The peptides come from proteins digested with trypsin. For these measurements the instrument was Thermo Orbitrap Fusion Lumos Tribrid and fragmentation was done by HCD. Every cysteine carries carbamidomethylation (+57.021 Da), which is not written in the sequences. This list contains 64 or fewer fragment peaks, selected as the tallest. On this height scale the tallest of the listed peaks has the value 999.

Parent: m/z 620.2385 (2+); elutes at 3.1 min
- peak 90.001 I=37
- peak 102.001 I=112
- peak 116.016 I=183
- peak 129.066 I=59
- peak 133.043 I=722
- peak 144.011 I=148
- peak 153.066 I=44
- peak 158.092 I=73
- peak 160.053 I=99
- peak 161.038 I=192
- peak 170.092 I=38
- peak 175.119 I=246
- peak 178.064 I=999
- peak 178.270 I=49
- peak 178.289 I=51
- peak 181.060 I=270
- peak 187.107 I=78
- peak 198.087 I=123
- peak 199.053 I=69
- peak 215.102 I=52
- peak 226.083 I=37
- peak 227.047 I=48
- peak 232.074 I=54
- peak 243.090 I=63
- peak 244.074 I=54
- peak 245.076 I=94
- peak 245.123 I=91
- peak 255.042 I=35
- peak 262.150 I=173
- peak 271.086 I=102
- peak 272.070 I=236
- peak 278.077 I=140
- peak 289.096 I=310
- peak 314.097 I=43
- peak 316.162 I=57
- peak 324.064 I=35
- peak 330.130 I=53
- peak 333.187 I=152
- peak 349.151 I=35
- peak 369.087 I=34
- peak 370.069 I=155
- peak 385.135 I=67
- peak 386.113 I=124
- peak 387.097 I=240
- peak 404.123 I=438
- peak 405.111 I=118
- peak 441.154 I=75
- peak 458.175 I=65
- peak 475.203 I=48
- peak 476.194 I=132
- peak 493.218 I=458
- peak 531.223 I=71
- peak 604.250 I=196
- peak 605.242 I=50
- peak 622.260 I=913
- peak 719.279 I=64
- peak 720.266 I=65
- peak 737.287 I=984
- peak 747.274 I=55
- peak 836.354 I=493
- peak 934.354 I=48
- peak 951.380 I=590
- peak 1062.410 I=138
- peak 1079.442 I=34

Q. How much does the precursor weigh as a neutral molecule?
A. Take the m/z, subtract 1.00728, multiply what remains by 2, and you get 1238.462 Da.

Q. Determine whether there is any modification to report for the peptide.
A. No, none.

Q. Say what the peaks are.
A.
| m/z | ion |
|---|---|
| 175.119 | y1 +R |
| 262.150 | y2 +S |
| 333.187 | y3 +A |
| 493.218 | y4 +C |
| 622.260 | y5 +E |
| 737.287 | y6 +D |
| 836.354 | y7 +V |
| 951.380 | y8 +D |
| 476.194 | y8(2+) |
| 1079.442 | y9 +Q |
| 289.096 | b2 +CQ |
| 404.123 | b3 +D |
| 158.092 | y1-17 |
| 245.123 | y2-17 |
| 316.162 | y3-17 |
| 475.203 | y4-18 |
| 604.250 | y5-18 |
| 719.279 | y6-18 |
| 720.266 | y6-17 |
| 934.354 | y8-17 |
| 1062.410 | y9-17 |
| 531.223 | y9-18(2+) |
| 271.086 | b2-18 |
| 272.070 | b2-17 |
| 386.113 | b3-18 |
| 387.097 | b3-17 |
| 133.043 | a1 |
| 187.107 | int(DV-28) |
| 215.102 | int(DV) |
| 232.074 | int(CA) |
| 245.076 | int(DE) |
| 330.130 | int(DVD) |

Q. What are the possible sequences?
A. CQDVDECASR (99%)

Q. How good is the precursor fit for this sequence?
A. Theory gives m/z 620.2401; the error is then -2.5 ppm.